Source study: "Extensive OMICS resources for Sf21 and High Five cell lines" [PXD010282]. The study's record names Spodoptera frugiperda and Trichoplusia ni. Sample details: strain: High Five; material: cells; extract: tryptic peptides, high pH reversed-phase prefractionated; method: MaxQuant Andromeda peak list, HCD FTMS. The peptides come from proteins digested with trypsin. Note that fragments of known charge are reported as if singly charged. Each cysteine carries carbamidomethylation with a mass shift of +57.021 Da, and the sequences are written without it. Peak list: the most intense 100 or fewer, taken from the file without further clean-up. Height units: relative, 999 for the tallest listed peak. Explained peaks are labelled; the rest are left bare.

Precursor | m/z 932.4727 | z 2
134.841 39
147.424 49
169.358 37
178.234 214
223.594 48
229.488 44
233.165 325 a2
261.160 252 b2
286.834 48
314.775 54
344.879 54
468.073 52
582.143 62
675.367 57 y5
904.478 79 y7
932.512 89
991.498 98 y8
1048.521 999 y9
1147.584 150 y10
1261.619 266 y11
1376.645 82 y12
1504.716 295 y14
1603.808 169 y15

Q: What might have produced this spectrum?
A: {"FIVGADNVGSTQMQQIR": 0.99}

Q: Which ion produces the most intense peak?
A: Ion y9 is the peak at m/z 1048.521: the last 9 residues (GSTQMQQIR), charge 1+.